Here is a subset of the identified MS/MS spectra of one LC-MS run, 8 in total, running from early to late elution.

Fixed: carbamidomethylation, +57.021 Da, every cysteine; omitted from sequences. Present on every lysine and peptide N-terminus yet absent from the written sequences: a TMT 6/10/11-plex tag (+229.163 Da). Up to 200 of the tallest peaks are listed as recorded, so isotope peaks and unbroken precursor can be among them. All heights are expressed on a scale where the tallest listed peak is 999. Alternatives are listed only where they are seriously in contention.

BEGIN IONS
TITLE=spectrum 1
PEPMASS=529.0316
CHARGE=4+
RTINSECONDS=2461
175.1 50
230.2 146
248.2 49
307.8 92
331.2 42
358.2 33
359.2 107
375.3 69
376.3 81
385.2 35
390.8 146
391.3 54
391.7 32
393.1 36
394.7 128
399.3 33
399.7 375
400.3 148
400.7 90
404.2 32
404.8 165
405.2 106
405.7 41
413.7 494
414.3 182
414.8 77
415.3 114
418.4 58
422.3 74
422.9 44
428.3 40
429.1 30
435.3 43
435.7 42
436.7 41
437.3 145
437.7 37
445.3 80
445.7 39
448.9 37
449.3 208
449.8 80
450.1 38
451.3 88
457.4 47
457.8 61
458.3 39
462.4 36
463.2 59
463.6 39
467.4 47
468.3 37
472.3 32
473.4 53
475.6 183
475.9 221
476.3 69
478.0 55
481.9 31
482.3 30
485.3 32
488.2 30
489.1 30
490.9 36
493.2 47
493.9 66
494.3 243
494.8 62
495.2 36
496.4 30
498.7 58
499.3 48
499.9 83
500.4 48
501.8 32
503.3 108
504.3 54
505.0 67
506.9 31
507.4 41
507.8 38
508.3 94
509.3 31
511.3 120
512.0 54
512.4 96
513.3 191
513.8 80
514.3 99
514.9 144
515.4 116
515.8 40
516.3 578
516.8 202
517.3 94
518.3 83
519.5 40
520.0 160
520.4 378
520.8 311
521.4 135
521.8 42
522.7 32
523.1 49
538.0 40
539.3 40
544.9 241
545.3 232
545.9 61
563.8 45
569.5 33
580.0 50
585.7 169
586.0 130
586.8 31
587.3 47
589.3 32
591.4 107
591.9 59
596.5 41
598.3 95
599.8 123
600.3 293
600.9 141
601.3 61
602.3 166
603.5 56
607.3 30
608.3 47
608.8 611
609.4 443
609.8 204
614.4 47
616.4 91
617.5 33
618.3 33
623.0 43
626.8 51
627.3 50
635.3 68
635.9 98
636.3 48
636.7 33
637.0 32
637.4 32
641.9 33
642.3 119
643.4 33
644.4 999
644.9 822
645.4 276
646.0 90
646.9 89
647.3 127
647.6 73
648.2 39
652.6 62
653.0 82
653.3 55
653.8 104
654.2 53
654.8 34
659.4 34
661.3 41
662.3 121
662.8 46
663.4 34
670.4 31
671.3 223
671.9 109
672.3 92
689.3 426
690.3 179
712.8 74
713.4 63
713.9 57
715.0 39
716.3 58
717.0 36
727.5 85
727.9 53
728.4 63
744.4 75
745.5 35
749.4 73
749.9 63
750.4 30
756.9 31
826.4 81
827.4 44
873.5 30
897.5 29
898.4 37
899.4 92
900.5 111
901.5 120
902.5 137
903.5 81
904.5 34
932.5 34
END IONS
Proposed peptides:
  EWGSHAQTSQIQSIRR [almost certain]
PTMs: only the fixed ones
Precursor error: -2.6 ppm
Bond coverage: 10 of 15
Peaks accounted for:
175.1 y1
359.2 b1
413.7 b5++
449.3 b6++
494.3 y8++
513.3 b7++ or y4-H2O
544.9 y9++
602.3 b3
603.5 b3 13C
608.8 y10++
644.4 y11++
659.4 y5
671.3 b10++ or b4-H2O
689.3 b4
690.3 b4 13C
897.5 b6
900.5 y7

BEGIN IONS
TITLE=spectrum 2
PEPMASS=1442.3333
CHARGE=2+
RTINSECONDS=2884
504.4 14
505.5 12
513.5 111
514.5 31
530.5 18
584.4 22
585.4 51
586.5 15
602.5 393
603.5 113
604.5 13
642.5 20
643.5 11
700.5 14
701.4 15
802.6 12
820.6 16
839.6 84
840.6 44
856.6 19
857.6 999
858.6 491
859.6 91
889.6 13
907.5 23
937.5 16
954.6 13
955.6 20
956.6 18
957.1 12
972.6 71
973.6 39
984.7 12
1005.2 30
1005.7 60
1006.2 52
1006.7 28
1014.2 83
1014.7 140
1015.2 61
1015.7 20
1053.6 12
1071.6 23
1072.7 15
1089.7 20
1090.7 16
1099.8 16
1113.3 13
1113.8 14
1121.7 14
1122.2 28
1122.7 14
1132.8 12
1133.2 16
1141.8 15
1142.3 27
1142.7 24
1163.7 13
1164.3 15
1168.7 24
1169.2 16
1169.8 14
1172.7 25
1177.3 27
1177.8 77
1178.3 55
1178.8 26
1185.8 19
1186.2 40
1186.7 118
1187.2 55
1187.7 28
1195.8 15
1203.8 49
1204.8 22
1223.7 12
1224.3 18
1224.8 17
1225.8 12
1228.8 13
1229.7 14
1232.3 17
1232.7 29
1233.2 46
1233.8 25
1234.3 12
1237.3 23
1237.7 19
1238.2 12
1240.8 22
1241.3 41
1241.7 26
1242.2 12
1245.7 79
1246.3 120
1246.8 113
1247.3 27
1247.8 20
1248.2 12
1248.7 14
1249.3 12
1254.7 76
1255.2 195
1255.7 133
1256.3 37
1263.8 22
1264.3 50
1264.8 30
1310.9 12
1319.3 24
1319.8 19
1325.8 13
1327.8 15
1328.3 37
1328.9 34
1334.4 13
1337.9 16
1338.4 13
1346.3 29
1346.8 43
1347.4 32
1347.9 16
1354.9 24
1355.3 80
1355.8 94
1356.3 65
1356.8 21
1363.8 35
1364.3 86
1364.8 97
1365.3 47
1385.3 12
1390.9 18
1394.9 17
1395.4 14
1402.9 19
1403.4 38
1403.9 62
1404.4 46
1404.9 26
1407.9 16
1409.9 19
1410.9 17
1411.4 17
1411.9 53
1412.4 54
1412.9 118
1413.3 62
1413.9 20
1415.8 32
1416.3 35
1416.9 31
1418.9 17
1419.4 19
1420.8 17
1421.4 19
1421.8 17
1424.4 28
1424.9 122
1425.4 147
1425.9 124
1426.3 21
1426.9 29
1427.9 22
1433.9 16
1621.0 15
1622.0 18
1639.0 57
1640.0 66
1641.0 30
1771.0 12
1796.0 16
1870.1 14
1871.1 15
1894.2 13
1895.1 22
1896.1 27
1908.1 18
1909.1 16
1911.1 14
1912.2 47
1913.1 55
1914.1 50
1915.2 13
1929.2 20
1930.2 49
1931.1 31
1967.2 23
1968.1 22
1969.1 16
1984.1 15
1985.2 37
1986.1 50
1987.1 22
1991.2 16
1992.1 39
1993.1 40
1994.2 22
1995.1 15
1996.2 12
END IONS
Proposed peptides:
  RTDSLSSLRPIKVDSQEHK [highly likely]
PTMs: only the fixed ones
Precursor error: -0.9 ppm
Bond coverage: 7 of 18
Peaks accounted for:
513.5 y2
514.5 y2 13C
584.4 b3-H2O
585.4 b3-NH3
586.5 b3-NH3 13C
602.5 b3
603.5 b3 13C
642.5 y3
839.6 y5-H2O
857.6 y5
858.6 y5 13C
955.6 y6-NH3
972.6 y6
973.6 y6 13C
1014.2 b14++
1089.7 b8
1090.7 b8 13C
1245.7 b9
1411.9 y8-NH3
1639.0 y10
1640.0 y10 13C
1912.2 b13
1913.1 b13 13C

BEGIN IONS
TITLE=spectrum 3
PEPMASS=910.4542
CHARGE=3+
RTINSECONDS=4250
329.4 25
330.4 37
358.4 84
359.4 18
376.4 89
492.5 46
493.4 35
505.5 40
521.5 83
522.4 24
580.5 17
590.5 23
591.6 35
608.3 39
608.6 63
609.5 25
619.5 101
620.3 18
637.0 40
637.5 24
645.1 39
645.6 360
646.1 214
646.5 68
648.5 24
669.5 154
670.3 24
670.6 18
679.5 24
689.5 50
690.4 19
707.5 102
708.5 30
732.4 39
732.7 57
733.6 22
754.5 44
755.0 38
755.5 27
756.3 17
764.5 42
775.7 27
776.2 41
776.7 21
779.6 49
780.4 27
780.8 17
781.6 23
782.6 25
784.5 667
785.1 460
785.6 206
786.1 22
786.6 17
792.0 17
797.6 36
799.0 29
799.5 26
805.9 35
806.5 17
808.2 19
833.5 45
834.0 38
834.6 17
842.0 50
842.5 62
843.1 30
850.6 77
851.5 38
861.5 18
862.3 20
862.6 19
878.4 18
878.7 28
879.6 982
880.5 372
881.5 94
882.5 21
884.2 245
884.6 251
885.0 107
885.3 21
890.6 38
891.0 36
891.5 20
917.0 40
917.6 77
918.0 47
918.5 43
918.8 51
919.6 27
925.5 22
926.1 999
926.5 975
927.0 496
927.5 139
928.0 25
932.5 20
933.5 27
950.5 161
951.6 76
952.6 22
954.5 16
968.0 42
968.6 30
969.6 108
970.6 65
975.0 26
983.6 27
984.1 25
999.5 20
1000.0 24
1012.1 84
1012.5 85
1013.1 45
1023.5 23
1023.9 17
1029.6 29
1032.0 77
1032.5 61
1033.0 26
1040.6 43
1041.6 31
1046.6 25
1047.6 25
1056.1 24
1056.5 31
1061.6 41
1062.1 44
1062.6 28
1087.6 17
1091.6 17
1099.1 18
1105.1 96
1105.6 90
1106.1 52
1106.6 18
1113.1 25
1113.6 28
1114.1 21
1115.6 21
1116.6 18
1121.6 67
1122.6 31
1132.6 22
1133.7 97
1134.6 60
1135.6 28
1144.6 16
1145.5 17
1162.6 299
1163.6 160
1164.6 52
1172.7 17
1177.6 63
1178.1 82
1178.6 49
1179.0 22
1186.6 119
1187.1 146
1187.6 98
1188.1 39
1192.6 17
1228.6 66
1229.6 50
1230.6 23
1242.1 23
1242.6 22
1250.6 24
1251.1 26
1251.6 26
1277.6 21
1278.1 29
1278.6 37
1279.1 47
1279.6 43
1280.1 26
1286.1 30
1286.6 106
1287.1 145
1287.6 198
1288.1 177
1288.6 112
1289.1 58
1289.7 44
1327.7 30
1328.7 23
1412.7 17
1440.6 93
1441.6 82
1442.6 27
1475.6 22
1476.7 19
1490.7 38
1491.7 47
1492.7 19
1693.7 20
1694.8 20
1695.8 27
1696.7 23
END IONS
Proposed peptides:
  QYSVGDAPDYDRSQWLNEK [almost certain]
PTMs: only the fixed ones
Precursor error: -3.3 ppm
Bond coverage: 15 of 18
Peaks accounted for:
358.4 b1
359.4 b1 13C
376.4 y1
505.5 y2
521.5 b2
522.4 b2 13C
608.3 b3
619.5 y3
645.6 y8++
707.5 b4
708.5 b4 13C
732.4 y4
764.5 b5
784.5 y10++
879.6 b6
880.5 b6 13C
926.1 y13++
950.5 b7
951.6 b7 13C
1012.1 y15++
1046.6 y6
1105.1 y17++
1133.7 y7
1134.6 y7 13C
1162.6 b9
1163.6 b9 13C
1186.6 y18++
1440.6 b11
1441.6 b11 13C

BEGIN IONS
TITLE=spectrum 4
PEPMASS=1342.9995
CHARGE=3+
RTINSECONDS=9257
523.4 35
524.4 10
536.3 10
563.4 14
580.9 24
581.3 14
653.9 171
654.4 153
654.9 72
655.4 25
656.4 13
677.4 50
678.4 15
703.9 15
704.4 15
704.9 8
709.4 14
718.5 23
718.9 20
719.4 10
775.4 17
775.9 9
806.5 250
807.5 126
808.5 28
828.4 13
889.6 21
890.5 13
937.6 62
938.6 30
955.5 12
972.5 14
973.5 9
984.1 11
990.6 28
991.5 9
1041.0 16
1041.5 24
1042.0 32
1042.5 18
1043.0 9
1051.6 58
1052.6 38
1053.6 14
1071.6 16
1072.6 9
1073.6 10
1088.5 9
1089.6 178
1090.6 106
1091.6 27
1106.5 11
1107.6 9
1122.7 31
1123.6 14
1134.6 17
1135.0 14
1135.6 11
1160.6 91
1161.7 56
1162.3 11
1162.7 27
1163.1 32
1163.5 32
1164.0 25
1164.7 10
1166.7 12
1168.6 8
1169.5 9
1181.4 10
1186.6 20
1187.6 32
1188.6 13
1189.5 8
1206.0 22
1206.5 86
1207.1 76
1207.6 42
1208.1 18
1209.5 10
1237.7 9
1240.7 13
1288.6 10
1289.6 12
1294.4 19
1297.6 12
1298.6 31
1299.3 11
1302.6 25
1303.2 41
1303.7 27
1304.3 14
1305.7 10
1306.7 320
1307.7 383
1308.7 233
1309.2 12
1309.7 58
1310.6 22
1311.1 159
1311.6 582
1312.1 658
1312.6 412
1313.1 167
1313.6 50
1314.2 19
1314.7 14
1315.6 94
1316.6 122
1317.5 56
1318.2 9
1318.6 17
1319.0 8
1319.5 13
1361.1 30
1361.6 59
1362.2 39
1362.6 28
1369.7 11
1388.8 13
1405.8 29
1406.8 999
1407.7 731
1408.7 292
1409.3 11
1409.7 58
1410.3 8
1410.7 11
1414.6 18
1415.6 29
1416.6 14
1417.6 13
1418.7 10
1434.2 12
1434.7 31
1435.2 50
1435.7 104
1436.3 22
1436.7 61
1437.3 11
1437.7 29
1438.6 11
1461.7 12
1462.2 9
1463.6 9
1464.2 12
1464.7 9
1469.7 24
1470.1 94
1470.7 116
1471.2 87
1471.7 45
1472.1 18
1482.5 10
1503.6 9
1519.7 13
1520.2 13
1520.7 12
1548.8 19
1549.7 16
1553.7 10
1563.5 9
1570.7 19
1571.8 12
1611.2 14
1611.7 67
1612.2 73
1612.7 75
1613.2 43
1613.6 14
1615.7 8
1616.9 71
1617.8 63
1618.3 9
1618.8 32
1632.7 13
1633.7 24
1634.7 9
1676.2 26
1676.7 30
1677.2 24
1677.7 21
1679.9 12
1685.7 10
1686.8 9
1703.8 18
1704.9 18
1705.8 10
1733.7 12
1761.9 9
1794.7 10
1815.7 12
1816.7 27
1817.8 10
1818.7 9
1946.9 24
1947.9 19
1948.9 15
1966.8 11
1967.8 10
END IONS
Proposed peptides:
  IGYNPDTVAFVPISGWNGDDMLEPSANMPWFK [almost certain]
PTMs: only the fixed ones
Precursor error: +0.7 ppm
Bond coverage: 15 of 31
Peaks accounted for:
523.4 y2
524.4 y2 13C
653.9 y9++
677.4 b4
678.4 b4 13C
718.5 y10++
806.5 y4
807.5 y4 13C
889.6 b6
890.5 b6 13C
937.6 y5
938.6 y5 13C
990.6 b7
991.5 b7 13C
1051.6 y6
1052.6 y6 13C
1089.6 b8
1090.6 b8 13C
1122.7 y7
1123.6 y7 13C
1160.6 b9
1161.7 b9 13C
1206.5 y19++
1306.7 y9
1307.7 b10
1308.7 b10 13C
1311.6 y21++
1406.8 b11
1407.7 b11 13C
1435.7 y10
1470.1 y24++
1616.9 b13
1617.8 b13 13C

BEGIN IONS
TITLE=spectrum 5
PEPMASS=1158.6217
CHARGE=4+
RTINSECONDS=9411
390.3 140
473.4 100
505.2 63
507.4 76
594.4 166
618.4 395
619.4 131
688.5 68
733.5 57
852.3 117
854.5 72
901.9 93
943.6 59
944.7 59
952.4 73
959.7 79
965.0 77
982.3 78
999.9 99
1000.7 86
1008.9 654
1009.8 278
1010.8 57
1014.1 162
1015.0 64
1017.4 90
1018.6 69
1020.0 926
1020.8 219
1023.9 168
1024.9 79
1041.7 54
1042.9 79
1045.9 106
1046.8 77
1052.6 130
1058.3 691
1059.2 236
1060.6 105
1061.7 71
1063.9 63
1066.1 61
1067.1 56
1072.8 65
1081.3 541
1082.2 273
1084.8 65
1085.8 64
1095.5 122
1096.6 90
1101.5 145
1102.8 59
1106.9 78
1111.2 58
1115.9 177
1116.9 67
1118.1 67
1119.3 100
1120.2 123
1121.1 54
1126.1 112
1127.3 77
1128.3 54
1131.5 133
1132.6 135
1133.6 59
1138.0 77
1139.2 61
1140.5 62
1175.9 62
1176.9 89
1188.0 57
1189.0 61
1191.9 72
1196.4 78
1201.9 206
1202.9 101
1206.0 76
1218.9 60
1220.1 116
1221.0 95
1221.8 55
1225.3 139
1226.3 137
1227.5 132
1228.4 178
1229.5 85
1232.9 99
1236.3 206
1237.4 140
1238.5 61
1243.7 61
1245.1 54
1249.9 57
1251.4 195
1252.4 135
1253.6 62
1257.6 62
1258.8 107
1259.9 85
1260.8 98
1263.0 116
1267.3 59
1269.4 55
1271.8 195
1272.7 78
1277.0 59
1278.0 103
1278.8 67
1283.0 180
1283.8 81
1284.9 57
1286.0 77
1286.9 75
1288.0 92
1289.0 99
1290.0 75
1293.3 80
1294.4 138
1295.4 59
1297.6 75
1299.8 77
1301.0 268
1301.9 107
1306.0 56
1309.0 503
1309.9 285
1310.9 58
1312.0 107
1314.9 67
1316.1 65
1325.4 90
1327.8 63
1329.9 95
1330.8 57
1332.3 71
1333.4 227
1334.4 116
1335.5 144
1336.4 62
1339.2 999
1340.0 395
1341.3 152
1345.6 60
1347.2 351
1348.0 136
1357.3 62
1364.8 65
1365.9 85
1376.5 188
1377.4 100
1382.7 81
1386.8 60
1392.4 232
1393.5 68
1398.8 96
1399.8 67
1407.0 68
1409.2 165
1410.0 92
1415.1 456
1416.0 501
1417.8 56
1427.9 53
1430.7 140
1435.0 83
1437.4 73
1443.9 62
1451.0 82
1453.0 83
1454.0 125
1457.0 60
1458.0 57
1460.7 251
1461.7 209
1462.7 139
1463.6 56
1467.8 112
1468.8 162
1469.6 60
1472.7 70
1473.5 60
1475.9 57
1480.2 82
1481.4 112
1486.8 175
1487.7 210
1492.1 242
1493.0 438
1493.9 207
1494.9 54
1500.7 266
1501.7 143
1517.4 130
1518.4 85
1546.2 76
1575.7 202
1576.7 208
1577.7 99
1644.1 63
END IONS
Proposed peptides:
  NYSPYYNTIDDLKDQIVDLTVGNNKTLLDIDNTR [highly likely]
PTMs: only the fixed ones
Precursor error: +4.4 ppm
Bond coverage: 19 of 33
Peaks accounted for:
390.3 y3
505.2 y4
507.4 b2
594.4 b3
618.4 y5
619.4 y5 13C
733.5 y6
854.5 b5
1008.9 y16++
1017.4 b6
1018.6 b6 13C
1020.0 y23+++
1058.3 y24+++
1060.6 y9
1061.7 y9 13C
1066.1 y17++
1081.3 b14++
1115.9 y18++
1131.5 b7
1236.3 y20++
1251.4 b17++
1309.0 b18++
1339.2 b29+++
1345.6 b9
1347.2 y31+++
1415.1 b31+++
1416.0 b20++
1417.8 y10
1460.7 b10
1461.7 b10 13C
1575.7 b11
1576.7 b11 13C

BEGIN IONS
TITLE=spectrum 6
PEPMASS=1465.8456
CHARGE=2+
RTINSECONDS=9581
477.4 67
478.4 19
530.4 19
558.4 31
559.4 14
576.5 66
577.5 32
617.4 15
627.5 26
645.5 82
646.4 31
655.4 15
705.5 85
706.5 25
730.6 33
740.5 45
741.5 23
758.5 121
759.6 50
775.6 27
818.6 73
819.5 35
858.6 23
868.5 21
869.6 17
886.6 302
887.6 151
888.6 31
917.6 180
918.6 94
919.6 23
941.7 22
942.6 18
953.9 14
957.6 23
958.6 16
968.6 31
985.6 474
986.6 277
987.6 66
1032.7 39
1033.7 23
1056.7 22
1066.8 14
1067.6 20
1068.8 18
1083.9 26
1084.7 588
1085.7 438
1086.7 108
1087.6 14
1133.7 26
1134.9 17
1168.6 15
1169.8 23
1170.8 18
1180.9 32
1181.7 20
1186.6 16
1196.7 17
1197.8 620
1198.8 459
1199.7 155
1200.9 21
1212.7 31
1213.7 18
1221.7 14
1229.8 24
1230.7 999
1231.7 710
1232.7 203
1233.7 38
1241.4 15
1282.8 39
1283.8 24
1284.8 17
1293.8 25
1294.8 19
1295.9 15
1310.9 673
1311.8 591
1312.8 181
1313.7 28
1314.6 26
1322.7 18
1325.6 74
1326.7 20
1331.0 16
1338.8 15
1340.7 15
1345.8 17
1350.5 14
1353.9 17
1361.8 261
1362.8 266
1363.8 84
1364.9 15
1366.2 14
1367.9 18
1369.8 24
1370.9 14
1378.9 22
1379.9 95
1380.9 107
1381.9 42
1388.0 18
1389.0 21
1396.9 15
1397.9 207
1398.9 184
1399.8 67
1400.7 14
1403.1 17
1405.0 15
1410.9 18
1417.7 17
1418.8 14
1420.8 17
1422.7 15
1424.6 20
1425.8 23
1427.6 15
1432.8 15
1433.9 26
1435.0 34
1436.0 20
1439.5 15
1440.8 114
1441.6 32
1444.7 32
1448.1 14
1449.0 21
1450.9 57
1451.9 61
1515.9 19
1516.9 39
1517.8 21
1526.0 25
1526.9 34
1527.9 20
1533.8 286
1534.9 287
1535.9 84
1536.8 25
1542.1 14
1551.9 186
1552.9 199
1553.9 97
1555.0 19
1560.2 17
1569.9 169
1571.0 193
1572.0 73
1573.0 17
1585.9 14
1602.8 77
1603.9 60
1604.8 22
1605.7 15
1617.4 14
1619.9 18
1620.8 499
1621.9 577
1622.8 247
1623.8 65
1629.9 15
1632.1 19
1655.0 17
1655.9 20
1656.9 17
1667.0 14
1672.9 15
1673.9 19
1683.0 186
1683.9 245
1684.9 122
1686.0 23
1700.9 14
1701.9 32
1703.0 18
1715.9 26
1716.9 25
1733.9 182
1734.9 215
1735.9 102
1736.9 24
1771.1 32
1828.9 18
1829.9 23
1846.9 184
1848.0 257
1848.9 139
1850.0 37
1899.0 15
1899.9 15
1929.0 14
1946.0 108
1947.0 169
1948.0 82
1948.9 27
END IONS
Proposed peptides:
  LNTSIQVVLLSATMPTDVLEVTK [almost certain]
PTMs: only the fixed ones
Precursor error: -1.7 ppm
Bond coverage: 17 of 22
Peaks accounted for:
477.4 y2
478.4 y2 13C
576.5 y3
577.5 y3 13C
627.5 b4-H2O
645.5 b4
646.4 b4 13C
705.5 y4
706.5 y4 13C
730.6 a5
740.5 b5-H2O
758.5 b5
759.6 b5 13C
818.6 y5
819.5 y5 13C
858.6 a6
868.5 b6-H2O
886.6 b6
887.6 b6 13C
917.6 y6
918.6 y6 13C
957.6 a7
968.6 b7-NH3
985.6 b7
986.6 b7 13C
1032.7 y7
1033.7 y7 13C
1056.7 a8
1084.7 b8
1085.7 b8 13C
1133.7 y8
1134.9 y8 13C
1169.8 a9
1180.9 b9-NH3
1181.7 b9-NH3 13C
1197.8 b9
1198.8 b9 13C
1212.7 y9-H2O
1230.7 y9
1231.7 y9 13C
1282.8 a10
1293.8 b10-NH3
1294.8 b10-NH3 13C
1310.9 b10
1311.8 b10 13C
1361.8 y10
1362.8 y10 13C
1379.9 b11-H2O
1380.9 b11-NH3
1381.9 b11-NH3 13C
1397.9 b11
1398.9 b11 13C
1450.9 b12-H2O
1451.9 b12-NH3
1516.9 y12-NH3
1517.8 y12-NH3 13C
1533.8 y12
1534.9 y12 13C
1551.9 b13-H2O
1552.9 b13-NH3
1553.9 b13-NH3 13C
1569.9 b13
1571.0 b13 13C
1602.8 y13-H2O
1620.8 y13
1621.9 y13 13C
1683.0 b14-H2O
1683.9 b14-NH3
1684.9 b14-NH3 13C
1715.9 y14-H2O
1733.9 y14
1734.9 y14 13C
1829.9 y15-NH3
1846.9 y15
1848.0 y15 13C
1946.0 y16

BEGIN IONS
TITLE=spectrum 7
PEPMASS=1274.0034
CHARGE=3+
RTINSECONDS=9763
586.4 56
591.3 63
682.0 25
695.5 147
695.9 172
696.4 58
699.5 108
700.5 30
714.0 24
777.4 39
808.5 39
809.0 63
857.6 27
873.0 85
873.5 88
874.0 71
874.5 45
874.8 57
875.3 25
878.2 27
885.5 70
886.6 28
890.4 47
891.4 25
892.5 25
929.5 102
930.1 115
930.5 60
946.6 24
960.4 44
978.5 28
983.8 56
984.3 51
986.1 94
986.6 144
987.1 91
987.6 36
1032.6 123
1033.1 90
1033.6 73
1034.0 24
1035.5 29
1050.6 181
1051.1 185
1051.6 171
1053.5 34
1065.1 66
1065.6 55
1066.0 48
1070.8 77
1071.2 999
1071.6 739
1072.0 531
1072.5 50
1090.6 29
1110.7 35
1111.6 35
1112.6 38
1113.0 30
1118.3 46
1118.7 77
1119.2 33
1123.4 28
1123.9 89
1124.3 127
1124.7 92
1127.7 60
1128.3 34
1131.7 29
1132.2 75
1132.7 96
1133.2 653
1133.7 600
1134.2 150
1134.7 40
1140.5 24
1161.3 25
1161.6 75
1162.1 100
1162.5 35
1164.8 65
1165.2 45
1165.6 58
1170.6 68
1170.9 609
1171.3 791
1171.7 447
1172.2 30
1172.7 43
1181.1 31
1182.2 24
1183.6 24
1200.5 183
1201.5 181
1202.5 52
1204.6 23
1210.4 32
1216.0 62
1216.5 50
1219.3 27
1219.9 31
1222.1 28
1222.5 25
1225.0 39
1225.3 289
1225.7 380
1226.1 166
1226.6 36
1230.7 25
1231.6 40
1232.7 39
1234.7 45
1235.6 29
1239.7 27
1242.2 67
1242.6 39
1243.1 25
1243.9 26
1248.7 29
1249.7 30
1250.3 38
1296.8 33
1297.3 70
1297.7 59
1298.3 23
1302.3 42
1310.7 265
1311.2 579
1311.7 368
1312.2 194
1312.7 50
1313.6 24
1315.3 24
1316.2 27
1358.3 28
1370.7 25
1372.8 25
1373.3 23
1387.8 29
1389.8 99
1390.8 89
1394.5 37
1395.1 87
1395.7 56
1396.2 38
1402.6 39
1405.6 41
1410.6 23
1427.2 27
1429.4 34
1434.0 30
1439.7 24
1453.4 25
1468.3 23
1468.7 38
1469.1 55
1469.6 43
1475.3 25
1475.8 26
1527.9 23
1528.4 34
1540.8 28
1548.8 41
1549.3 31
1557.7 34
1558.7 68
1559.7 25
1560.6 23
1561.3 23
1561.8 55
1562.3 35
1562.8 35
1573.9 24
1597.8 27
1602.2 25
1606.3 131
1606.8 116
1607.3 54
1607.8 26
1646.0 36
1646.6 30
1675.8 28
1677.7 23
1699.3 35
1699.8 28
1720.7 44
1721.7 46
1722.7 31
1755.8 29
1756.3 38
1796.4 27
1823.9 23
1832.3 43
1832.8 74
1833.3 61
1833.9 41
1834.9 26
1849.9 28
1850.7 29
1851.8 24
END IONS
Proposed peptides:
  EINLWFKPEELIEYKPCAFDWIYE [highly likely]
PTMs: only the fixed ones
Precursor error: +0.1 ppm
Bond coverage: 15 of 23
Peaks accounted for:
586.4 b3
695.5 b7++
699.5 b4
700.5 b4 13C
873.0 b10++
885.5 b5
886.6 b5 13C
929.5 b11++
986.6 b12++
1032.6 b6
1050.6 b13++
1071.2 b20+++
1133.2 b21+++
1170.9 b22+++
1200.5 y9
1225.3 b23+++
1311.2 b15++
1389.8 b7
1390.8 b7 13C
1395.1 y18++
1557.7 y10
1606.3 b20++
1849.9 y12
1850.7 y12 13C

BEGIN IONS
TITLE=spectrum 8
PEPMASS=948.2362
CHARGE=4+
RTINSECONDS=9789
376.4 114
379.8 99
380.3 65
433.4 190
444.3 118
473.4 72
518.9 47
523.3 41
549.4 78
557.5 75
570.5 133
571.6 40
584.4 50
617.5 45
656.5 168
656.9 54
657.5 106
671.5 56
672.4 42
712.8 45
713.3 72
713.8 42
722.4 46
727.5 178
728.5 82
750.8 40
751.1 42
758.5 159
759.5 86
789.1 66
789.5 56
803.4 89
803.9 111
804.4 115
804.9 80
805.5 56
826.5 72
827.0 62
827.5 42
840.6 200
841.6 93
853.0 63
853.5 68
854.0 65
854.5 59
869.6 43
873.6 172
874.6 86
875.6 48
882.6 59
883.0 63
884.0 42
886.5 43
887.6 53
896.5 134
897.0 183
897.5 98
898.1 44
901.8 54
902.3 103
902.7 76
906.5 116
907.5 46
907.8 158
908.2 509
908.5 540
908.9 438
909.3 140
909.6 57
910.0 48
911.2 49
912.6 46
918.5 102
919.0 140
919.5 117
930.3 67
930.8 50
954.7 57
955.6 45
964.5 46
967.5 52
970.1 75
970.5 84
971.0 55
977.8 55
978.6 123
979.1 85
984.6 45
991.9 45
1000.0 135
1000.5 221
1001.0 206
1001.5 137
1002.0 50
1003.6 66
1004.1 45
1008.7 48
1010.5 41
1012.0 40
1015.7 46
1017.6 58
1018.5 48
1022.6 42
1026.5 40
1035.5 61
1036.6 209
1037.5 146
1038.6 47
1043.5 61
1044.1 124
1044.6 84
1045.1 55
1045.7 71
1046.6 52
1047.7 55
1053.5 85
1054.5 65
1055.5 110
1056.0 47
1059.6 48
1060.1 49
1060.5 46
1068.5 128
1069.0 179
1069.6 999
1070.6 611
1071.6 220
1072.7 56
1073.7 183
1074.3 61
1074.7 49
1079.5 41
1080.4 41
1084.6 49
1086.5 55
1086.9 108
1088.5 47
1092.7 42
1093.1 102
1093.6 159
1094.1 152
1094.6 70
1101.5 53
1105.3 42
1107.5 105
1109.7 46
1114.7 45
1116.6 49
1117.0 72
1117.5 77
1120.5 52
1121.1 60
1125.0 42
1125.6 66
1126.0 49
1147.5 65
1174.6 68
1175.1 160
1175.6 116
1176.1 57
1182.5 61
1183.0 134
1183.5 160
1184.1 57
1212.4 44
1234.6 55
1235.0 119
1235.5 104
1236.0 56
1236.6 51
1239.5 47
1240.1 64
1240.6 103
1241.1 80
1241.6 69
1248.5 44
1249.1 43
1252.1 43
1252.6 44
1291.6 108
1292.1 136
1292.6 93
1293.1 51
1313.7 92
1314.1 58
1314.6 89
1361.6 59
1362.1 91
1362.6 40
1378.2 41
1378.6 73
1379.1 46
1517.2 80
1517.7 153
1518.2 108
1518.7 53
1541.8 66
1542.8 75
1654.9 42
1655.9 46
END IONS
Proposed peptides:
  VDIVAINDPFIDLHYMVYMFQYDSTHGK [highly likely]
PTMs: only the fixed ones
Precursor error: +4.4 ppm
Bond coverage: 19 of 27
Peaks accounted for:
376.4 y1
379.8 y5++
433.4 y2
444.3 b2
557.5 b3
570.5 y3
571.6 y3 13C
656.5 b4
671.5 y4
727.5 b5
728.5 b5 13C
758.5 y5
759.5 y5 13C
803.4 y11++
840.6 b6
841.6 b6 13C
873.6 y6
874.6 y6 13C
896.5 b14++
908.2 y20+++
918.5 y13++
954.7 b7
1000.0 y14++
1036.6 y7
1037.5 y7 13C
1068.5 y15++
1069.6 b8
1070.6 b8 13C
1093.1 b17++
1313.7 b20++ or b10
1541.8 b12
1542.8 b12 13C

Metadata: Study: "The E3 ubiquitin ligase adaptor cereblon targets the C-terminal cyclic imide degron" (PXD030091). The study covers Homo sapiens and Bos taurus. Digestion enzyme: trypsin. Spectra were recorded on Orbitrap Fusion Lumos using CID fragmentation. Fragment m/z values are accurate only to about 0.5.